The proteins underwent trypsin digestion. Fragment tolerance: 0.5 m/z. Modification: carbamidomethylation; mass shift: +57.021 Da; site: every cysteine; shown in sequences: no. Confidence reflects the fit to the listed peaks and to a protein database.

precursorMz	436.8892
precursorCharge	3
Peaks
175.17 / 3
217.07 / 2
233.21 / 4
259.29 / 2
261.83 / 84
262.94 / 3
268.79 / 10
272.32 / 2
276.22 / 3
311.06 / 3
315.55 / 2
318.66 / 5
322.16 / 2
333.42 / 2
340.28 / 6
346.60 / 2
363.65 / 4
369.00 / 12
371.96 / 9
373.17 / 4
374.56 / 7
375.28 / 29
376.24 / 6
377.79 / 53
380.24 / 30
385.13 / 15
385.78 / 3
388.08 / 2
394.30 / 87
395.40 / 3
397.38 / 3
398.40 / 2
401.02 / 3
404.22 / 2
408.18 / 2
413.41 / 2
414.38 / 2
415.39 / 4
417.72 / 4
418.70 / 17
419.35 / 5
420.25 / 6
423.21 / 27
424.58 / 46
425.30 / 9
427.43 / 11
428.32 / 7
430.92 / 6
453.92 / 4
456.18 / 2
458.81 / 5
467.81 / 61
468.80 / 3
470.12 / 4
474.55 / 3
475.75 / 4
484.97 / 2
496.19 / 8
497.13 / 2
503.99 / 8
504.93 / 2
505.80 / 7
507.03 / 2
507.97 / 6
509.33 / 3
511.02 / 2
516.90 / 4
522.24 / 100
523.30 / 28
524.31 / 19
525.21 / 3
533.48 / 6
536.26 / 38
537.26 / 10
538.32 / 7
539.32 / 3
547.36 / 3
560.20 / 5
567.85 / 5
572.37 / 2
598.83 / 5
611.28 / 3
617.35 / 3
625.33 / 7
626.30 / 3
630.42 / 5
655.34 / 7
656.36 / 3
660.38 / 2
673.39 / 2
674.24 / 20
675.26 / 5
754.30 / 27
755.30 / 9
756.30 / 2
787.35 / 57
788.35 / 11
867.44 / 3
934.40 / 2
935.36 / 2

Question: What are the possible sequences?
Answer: DRTDEGIFISR - 99%

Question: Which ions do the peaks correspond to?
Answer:
* 175.17 = y1
* 261.83 = y4++
* 375.28 = y3
* 376.24 = y3 13C
* 385.13 = b7-H2O++
* 394.30 = b7++
* 467.81 = b8++
* 522.24 = y4
* 523.30 = y4 13C
* 674.24 = b6
* 675.26 = b6 13C
* 787.35 = b7
* 788.35 = b7 13C
* 934.40 = b8

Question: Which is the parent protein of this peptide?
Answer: Protein lap4 (CGI_10025025, K1QIL3), residues 1325 to 1335.

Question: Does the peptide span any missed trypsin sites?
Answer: Yes; the enzyme missed 1, after R2.